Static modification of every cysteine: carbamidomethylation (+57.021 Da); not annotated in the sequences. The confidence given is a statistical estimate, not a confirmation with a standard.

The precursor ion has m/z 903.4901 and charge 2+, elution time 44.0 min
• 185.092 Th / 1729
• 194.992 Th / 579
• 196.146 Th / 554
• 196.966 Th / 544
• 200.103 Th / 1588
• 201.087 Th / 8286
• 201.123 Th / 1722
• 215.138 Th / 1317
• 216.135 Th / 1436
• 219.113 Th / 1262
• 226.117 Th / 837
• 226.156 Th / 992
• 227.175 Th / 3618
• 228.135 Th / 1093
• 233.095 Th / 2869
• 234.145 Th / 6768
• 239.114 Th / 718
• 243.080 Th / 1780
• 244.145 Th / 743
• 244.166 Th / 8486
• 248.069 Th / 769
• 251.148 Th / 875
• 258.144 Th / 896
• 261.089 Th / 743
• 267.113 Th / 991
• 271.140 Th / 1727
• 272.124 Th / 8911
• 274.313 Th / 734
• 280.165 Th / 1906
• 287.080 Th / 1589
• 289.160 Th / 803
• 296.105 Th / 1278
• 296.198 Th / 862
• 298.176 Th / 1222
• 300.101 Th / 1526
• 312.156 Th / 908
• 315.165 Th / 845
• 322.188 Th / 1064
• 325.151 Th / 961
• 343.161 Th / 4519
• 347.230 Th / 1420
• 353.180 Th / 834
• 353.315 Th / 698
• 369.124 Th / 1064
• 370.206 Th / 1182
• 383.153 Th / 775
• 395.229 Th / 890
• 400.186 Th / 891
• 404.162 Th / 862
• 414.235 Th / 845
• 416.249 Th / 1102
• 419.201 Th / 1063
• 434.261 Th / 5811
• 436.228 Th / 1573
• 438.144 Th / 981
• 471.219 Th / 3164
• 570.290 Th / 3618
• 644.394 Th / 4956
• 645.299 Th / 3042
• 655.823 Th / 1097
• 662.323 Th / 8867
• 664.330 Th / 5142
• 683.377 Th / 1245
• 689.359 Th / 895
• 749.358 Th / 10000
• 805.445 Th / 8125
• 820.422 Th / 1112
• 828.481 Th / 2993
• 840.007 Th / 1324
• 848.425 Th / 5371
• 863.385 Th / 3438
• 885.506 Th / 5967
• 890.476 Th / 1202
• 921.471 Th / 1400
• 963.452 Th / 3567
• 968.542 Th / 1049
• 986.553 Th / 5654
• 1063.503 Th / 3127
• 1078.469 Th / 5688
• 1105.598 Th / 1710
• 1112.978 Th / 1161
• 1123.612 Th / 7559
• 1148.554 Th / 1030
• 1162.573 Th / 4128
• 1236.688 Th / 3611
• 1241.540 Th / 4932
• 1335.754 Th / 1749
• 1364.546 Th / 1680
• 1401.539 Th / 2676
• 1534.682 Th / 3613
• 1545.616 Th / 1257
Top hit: AEAAQVLHTGPSPLSLSK (prob. 0.99)
Modified residues: none
Elemental formula: C79H132N22O26
Mass error: -1.5 ppm
Explained intensity: 43%
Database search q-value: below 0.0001
Protein's organism: Leishmania mexicana
Residues the ladder does not order: A1-E2, P11-S12, P13-L14, S17-K18
Matched peaks: 234.145 y2; 347.230 y3; 434.261 y4; 644.394 y6; 828.481 y8; 885.506 y9; 986.553 y10; 1123.612 y11; 1236.688 y12; 1335.754 y13; 201.087 b2; 272.124 b3; 343.161 b4; 471.219 b5; 570.290 b6; 683.377 b7; 820.422 b8; 921.471 b9; 1162.573 b12; 216.135 y2-H2O; 416.249 y4-H2O; 968.542 y10-H2O; 1105.598 y11-H2O; 325.151 b4-H2O; 315.165 a4; 271.140 internal-AAQ; 280.165 internal-SPL-H2O; 298.176 internal-SPL; 370.206 internal-AAQV; 395.229 internal-PSPL

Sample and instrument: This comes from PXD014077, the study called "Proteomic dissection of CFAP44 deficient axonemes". Source species: Leishmania mexicana MHOM/GT/2001/U1103. The study asks how loss of the axonemal protein CFAP44 changes the protein composition of the Leishmania mexicana flagellar axoneme. Flagellar skeletons were purified from CFAP44 knockout promastigotes and the parental Cas9 T7 line and compared by label-free quantitative proteomics. Enzyme used for proteolysis: trypsin. The mass spectrometer used was Q Exactive, with HCD as the fragmentation method.